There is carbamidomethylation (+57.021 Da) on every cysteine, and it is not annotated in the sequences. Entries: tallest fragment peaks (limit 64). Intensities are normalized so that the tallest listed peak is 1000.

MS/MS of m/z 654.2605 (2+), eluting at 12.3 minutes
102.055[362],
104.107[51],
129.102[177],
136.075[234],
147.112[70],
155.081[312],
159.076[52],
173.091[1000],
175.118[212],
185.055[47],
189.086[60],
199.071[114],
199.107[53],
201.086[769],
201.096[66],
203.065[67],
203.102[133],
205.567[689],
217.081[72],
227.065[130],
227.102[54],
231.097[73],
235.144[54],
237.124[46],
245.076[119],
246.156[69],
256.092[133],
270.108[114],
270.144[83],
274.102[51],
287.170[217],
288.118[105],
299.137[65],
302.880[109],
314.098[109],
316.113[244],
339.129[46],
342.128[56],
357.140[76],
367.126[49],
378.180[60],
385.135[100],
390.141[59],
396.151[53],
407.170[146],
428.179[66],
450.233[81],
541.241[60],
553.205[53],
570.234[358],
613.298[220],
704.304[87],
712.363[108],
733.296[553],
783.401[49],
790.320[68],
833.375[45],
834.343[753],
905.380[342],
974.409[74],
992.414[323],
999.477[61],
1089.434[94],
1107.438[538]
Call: not identified
Neutral mass: 1306.506 Da

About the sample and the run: The sample derives from Mus musculus. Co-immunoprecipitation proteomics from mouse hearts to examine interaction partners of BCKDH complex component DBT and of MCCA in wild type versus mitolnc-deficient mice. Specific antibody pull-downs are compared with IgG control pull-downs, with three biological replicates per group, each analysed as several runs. Sample details: genotype: wild type; treatment: IgG control pull-down. The digesting enzyme was trypsin. For these measurements the instrument was Q Exactive and fragmentation was done by HCD.